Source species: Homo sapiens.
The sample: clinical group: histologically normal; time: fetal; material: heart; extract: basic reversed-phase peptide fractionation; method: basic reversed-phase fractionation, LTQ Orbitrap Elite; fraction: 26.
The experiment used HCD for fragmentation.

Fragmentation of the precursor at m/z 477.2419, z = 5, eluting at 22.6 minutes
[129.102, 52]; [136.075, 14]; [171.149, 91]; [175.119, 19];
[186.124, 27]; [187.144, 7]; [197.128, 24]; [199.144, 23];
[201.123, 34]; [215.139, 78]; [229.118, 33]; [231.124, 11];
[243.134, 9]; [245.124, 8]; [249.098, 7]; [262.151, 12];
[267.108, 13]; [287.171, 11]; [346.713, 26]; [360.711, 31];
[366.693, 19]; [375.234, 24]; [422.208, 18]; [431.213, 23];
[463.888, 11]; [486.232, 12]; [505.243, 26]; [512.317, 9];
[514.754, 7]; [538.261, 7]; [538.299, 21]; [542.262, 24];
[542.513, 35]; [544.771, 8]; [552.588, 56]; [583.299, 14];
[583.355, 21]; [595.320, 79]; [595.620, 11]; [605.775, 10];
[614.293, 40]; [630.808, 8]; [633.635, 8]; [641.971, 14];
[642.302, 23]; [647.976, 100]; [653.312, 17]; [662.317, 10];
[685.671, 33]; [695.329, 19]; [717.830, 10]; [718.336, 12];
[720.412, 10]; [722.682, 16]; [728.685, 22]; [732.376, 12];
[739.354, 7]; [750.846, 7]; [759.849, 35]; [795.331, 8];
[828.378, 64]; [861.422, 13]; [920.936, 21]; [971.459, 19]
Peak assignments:
136.075 → immonium Y
171.149 → a2
175.119 → y1
186.124 → int. GK
187.144 → int. IT-CO
197.128 → int. IT-H2O
199.144 → b2
201.123 → int. IS
215.139 → int. IT
229.118 → int. VE
243.134 → int. EI
245.124 → y2-NH3
249.098 → int. HE-H2O
262.151 → y2
267.108 → int. HE
287.171 → int. TGK
366.693 → y6^2+
375.234 → y3
422.208 → y7-H2O^2+
431.213 → y7^2+
463.888 → y11^3+
538.299 → y4
552.588 → y13^3+
595.320 → y5
614.293 → y15^3+
630.808 → y10^2+
647.976 → y16^3+
685.671 → y17^3+
695.329 → y11^2+
728.685 → y18^3+
732.376 → y6
750.846 → y12-H2O^2+
759.849 → y12^2+
828.378 → y13^2+
861.422 → y7
920.936 → y15^2+
971.459 → y16^2+
Match: VVEITGKHEERQDEHGYISR, high, 99%
Formula: C101H160N32O35
Error: +0.3 ppm
Observed mass: 2381.173 Da
Stretches of unproven order: G6-K7, R11-D13